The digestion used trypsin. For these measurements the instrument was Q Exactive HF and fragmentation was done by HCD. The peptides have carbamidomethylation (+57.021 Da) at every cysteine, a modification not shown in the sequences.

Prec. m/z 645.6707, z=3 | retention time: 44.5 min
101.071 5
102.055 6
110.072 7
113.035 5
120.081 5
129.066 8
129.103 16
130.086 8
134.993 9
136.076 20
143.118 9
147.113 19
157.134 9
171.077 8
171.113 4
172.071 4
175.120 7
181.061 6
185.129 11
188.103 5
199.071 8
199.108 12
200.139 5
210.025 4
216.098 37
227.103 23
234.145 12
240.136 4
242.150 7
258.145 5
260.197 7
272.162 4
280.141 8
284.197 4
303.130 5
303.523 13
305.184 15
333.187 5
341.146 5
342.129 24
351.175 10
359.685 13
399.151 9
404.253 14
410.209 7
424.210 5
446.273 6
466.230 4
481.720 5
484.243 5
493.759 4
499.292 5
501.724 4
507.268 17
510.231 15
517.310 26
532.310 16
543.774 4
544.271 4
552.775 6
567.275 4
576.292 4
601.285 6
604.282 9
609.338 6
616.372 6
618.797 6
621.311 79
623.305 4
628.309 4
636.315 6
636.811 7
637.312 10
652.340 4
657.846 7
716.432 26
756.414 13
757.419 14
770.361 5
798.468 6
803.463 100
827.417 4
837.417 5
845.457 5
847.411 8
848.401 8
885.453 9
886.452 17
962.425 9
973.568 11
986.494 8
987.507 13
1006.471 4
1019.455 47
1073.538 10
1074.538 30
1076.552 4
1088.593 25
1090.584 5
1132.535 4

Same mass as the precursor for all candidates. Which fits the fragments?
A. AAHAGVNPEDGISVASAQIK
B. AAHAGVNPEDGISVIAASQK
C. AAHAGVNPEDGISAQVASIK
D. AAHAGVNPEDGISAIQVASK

Choice D, AAHAGVNPEDGISAIQVASK. Matched b and y ions by option: 19 for A, 18 for B, 19 for C and 22 for D.

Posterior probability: 0.99
Fragment assignments:
y1: 147.113
y2: 234.145
y3: 305.184
y4: 404.253
y5: 532.310
y7: 716.432
y8: 803.463
y10: 973.568
y11: 1088.593
y13^2+: 657.846
b3: 280.141
b4: 351.175
b6: 507.268
b7: 621.311
b8^2+: 359.685
b9: 847.411
b9^2+: 424.210
b10: 962.425
b10^2+: 481.720
b11: 1019.455
b11^2+: 510.231
b12: 1132.535
y1-H2O: 129.103
y1-NH3: 130.086
y5-NH3^2+: 258.145
b7-NH3: 604.282
b13-H2O^2+: 601.285
int AG: 129.066
int GI-CO: 143.118
int AI-CO: 157.134
int GI: 171.113
int AI: 185.129
int PE-CO: 199.108
int PE: 227.103
int IQ: 242.150
int ISA: 272.162
int NPE: 341.146
int PED: 342.129
int PEDG: 399.151
immonium Q: 101.071
immonium E: 102.055
immonium H: 110.072
Apparently also in the isolation window: KALVVTADYENNVALSAR (3+), giving y1 175.120, b2 200.139, y3 333.187, y4 446.273, y5 517.310, b8 798.468, b10 1090.584